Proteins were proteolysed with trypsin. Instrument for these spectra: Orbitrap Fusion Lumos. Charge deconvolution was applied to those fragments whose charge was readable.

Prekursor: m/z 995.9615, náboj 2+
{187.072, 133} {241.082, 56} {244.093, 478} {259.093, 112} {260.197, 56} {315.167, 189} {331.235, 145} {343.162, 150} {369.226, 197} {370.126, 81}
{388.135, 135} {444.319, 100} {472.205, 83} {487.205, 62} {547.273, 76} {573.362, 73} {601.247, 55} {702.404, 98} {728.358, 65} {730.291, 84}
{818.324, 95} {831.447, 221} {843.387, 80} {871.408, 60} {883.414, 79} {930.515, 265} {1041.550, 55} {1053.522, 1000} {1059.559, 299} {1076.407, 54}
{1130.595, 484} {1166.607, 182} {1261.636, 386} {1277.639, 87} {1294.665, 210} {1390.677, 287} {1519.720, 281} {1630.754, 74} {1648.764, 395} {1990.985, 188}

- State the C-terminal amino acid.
  Lysine, written K.

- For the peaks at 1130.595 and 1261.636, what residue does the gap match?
  The gap is 131.041, which matches methionine (M), residue mass 131.040.

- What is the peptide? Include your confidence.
  DAGVEEEMAEVEEEIAIK
Certainty: 99%

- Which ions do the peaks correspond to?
  m/z 260.20: y2
m/z 331.24: y3
m/z 444.32: y4
m/z 573.36: y5
m/z 702.40: y6
m/z 831.45: y7
m/z 930.52: y8
m/z 1059.56: y9
m/z 1130.60: y10
m/z 1261.64: y11
m/z 1390.68: y12
m/z 1519.72: y13
m/z 1648.76: y14
m/z 187.07: b2
m/z 244.09: b3
m/z 343.16: b4
m/z 472.21: b5
m/z 601.25: b6
m/z 730.29: b7
m/z 1041.55: y9-H2O
m/z 1630.75: y14-H2O
m/z 315.17: a4
m/z 241.08: internal EE-H2O
m/z 259.09: internal EE
m/z 370.13: internal EEE-H2O
m/z 388.14: internal EEE
m/z 487.21: internal VEEE

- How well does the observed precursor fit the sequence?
  Calc. m/z 995.9617, error -0.2 ppm.

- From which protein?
  Divalent cation/proton antiporter GDT1 (GDT1, P38301), residues 130 to 147.

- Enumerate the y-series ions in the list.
  y2, y3, y4, y5, y6, y7, y8, y9, y10, y11, y12, y13 and y14.

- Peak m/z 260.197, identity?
  The annotation at m/z 260.197 is y2, which stands for the last 2 residues (IK), charge 1+.